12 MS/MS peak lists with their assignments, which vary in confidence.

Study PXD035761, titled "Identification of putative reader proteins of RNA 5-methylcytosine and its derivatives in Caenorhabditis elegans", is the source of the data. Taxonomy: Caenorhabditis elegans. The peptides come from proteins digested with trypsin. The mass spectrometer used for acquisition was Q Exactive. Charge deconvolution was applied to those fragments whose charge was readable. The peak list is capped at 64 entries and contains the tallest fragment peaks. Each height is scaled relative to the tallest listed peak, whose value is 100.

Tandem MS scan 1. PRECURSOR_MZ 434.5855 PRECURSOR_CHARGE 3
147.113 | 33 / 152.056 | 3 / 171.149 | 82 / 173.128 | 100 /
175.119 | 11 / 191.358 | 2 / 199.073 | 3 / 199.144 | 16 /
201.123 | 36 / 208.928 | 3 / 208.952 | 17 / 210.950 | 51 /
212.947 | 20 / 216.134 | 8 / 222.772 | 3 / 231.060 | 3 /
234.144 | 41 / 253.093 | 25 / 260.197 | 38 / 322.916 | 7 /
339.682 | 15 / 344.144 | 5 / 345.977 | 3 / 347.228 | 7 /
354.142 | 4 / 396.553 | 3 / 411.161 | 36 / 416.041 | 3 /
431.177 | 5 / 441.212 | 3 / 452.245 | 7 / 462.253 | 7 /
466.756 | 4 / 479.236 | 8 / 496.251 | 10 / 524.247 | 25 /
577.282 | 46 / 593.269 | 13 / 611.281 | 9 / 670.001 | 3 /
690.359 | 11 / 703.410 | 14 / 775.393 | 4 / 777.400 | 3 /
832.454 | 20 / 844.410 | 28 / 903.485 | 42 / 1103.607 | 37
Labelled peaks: y_1 at 147.113 | y_2 at 260.197 | y_6 at 703.410 | y_7 at 832.454 | y_8 at 903.485 | y_8^2+ at 452.245 | y_10 at 1103.607 | b_2 at 199.144 | a_2 at 171.149
Hits:
#1 VVSLAEATRDIK (very strong, 99%)

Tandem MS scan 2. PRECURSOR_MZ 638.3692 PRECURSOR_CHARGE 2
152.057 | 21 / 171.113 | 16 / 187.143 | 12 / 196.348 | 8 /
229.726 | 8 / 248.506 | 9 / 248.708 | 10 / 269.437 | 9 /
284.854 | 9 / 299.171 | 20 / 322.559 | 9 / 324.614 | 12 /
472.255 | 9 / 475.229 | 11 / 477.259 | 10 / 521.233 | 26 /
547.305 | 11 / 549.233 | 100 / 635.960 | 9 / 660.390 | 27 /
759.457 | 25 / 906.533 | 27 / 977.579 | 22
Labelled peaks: y_8 at 906.533 | y_9 at 977.579 | b_3 at 299.171
Hits:
#1 QAVAGISEKLIF (weak, 60%)

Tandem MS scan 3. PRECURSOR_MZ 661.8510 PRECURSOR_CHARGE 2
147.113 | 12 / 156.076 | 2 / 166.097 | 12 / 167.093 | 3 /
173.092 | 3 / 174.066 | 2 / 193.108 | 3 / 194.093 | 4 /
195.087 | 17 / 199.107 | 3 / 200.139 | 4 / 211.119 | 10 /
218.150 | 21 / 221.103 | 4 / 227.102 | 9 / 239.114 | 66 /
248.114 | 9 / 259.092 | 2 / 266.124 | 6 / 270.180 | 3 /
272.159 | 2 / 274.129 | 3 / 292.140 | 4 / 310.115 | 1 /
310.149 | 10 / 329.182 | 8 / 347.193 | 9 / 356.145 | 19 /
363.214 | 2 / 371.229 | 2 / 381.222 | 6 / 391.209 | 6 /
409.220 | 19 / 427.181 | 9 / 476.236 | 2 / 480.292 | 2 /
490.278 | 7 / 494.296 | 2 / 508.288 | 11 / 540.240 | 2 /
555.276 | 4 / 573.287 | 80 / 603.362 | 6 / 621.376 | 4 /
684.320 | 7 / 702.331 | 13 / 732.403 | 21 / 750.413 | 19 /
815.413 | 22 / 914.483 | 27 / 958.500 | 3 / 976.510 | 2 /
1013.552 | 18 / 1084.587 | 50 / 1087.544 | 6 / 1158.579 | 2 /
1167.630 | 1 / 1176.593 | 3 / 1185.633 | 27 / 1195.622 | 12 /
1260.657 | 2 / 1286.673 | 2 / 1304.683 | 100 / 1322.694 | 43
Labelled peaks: y_1 at 147.113 | y_2 at 218.150 | y_3 at 347.193 | y_4 at 476.236 | y_5 at 573.287 | y_6 at 702.331 | y_7 at 815.413 | y_8 at 914.483 | y_9 at 1013.552 | y_10 at 1084.587 | y_11 at 1185.633 | b_2 at 239.114 | b_3 at 310.149 | b_4 at 409.220 | b_5 at 508.288 | b_6 at 621.376 | b_7 at 750.413 | b_9 at 976.510 | b_11 at 1176.593 | y_2-H2O at 200.139 | y_3-H2O at 329.182 | y_5-H2O at 555.276 | y_6-H2O at 684.320 | y_11-H2O at 1167.630 | b_2-H2O at 221.103 | b_3-H2O at 292.140 | b_4-H2O at 391.209 | b_5-H2O at 490.278 | b_6-H2O at 603.362 | b_7-H2O at 732.403 | b_9-H2O at 958.500 | b_10-H2O at 1087.544 | b_11-H2O at 1158.579 | a_2 at 211.119 | a_4 at 381.222 | a_5 at 480.292 | parent at 1322.694 | TA internal at 173.092 | EP-CO internal at 199.107 | EP internal at 227.102 | EE internal at 259.092 | AVV internal at 270.180 | TAV internal at 272.159 | EPE internal at 356.145 | TAVV internal at 371.229 | PEEA internal at 427.181
Hits:
#1 HTAVVLEPEEAK (very strong, 99%)

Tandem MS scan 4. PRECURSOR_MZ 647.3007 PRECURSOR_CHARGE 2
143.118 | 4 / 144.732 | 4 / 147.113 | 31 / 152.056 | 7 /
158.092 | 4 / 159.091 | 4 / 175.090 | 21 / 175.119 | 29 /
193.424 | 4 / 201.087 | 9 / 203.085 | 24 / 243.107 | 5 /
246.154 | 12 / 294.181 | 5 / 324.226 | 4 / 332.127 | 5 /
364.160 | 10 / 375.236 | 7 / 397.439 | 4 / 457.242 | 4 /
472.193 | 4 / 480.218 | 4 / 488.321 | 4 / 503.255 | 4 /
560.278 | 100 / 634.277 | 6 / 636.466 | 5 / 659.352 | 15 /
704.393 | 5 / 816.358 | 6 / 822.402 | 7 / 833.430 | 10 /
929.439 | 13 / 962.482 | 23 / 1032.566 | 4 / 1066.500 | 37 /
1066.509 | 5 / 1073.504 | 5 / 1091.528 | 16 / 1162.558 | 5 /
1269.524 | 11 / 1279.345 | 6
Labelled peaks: y_1 at 175.119 | y_3 at 375.236 | y_4 at 488.321 | y_6 at 704.393 | y_7 at 833.430 | y_8 at 962.482 | y_9 at 1091.528 | y_10 at 1162.558 | b_2 at 203.085 | b_3 at 332.127 | y_1-NH3 at 158.092 | y_9-H2O at 1073.504 | a_2 at 175.090
Hits:
#1 MAEEEDTLSIR (very strong, 99%)

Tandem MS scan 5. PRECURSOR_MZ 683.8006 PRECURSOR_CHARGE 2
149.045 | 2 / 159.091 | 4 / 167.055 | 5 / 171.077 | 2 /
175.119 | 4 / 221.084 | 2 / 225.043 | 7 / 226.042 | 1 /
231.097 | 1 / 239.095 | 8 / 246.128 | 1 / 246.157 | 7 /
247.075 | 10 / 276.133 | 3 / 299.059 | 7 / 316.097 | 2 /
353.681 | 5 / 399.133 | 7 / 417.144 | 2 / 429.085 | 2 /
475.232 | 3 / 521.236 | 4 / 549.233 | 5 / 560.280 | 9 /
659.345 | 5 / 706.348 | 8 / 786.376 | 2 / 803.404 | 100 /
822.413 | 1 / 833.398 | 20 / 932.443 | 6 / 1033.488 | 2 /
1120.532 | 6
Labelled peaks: y_1 at 175.119 | y_2 at 246.157 | y_6 at 706.348 | y_6^2+ at 353.681 | y_7 at 803.404 | y_8 at 932.443 | y_9 at 1033.488 | y_10 at 1120.532 | b_2 at 247.075 | y_7-NH3 at 786.376 | b_3-H2O at 316.097 | b_4-H2O at 417.144 | TE internal at 231.097
Hits:
#1 MDSTEPPFSEAR (very strong, 99%)

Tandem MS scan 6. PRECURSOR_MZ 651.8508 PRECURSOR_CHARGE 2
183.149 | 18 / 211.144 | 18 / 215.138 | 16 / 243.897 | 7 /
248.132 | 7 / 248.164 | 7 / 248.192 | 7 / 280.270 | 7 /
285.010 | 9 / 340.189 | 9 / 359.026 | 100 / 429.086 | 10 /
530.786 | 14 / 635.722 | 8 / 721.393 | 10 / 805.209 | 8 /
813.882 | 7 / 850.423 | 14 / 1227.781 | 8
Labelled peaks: y_6 at 721.393 | y_7 at 850.423 | y_9^2+ at 530.786 | b_3 at 340.189 | a_2 at 215.138
Hits:
#1 ELPLEVAEFQK (strong, 90%)

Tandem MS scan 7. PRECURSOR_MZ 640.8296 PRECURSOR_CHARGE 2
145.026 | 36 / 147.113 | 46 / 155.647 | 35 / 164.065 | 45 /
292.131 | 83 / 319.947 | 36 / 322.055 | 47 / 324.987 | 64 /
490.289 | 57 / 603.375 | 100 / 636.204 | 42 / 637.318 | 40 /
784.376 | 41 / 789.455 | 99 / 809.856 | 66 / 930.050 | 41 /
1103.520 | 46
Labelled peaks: y_1 at 147.113 | y_4 at 490.289 | y_5 at 603.375 | y_6 at 789.455
Hits:
#1 EAYQWLTELK (strong, 90%)

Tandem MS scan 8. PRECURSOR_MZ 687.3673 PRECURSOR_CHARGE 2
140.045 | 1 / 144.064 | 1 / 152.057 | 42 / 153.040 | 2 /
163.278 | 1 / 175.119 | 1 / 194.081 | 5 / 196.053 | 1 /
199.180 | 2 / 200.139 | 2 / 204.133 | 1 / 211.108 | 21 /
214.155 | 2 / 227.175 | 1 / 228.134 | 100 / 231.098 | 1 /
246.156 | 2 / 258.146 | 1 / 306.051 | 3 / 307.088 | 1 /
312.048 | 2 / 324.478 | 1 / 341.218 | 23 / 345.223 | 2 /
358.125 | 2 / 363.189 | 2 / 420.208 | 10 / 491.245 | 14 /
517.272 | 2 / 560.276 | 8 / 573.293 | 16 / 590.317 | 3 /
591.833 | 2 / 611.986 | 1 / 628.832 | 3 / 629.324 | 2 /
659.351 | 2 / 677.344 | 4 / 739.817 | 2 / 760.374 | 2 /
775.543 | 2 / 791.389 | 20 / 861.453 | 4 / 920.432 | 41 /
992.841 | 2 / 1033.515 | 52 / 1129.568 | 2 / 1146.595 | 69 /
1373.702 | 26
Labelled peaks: y_3 at 363.189 | y_4 at 420.208 | y_5 at 491.245 | y_6 at 590.317 | y_7 at 677.344 | y_8 at 791.389 | y_9 at 920.432 | y_10 at 1033.515 | y_11 at 1146.595 | b_2 at 228.134 | b_3 at 341.218 | y_2-H2O at 258.146 | y_6-NH3 at 573.293 | y_11-NH3 at 1129.568 | y_12-H2O^2+ at 628.832 | y_12-NH3^2+ at 629.324 | b_2-NH3 at 211.108 | a_2 at 200.139 | IL-CO internal at 199.180 | IL internal at 227.175
Hits:
#1 VQILENSVAGSEK (very strong, 99%)

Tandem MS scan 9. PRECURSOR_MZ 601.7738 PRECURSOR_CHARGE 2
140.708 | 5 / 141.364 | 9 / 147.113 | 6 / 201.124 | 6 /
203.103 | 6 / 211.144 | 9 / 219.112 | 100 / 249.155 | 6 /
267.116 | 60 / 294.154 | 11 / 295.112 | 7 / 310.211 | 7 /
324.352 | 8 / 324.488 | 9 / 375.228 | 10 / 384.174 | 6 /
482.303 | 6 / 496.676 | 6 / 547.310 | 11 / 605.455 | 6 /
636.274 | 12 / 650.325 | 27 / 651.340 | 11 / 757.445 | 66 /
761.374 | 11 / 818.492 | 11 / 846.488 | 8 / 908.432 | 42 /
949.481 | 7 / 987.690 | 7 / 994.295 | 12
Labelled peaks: y_1 at 147.113 | y_3 at 375.228 | y_7 at 761.374 | y_8 at 908.432 | b_2 at 295.112 | a_2 at 267.116
Hits:
#1 YMFDDGVLDK (strong, 90%)

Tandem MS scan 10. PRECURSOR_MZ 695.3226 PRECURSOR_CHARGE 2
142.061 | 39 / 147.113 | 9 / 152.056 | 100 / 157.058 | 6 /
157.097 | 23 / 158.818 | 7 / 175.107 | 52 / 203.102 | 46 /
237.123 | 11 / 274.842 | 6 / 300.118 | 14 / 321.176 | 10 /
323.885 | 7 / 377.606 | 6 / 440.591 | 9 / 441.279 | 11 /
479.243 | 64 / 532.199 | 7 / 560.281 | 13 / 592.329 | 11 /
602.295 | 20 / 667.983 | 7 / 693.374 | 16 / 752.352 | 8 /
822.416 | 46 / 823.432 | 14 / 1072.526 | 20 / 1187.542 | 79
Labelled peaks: y_1 at 147.113 | y_3 at 321.176 | y_5 at 479.243 | y_6 at 592.329 | y_7 at 693.374 | y_8 at 822.416 | y_10 at 1072.526 | y_11 at 1187.542 | b_2 at 203.102 | b_3-H2O at 300.118 | a_2 at 175.107
Hits:
#1 TTDSYETIGTSSK (very strong, 99%)

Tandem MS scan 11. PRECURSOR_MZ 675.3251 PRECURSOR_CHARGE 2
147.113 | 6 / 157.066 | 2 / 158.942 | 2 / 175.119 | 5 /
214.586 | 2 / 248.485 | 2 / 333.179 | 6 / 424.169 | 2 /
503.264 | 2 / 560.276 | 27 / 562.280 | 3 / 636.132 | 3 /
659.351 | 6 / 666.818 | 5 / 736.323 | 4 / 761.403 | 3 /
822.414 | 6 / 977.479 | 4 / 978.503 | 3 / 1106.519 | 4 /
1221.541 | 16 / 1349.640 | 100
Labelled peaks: y_1 at 147.113 | y_3 at 333.179 | y_7 at 761.403 | y_9 at 977.479 | y_10 at 1106.519 | y_11 at 1221.541 | parent-NH3^2+ at 666.818 | parent at 1349.640
Hits:
#1 KDETDVESIGEK (very strong, 99%)

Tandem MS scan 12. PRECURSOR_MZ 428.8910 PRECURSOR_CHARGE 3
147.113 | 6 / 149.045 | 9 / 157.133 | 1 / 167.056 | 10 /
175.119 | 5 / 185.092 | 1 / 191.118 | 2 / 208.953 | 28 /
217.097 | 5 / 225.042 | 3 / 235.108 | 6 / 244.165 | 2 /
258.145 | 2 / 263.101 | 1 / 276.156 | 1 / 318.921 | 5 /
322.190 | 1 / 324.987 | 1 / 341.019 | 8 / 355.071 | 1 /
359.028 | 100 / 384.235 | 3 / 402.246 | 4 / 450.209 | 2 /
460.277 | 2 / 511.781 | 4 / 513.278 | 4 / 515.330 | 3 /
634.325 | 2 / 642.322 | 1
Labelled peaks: y_1 at 147.113 | y_2 at 276.156 | y_4 at 460.277 | y_9^2+ at 511.781 | b_2 at 263.101 | y_2-H2O at 258.145 | a_2 at 235.108
Hits:
#1 FDPSQHIAIEK (strong, 90%)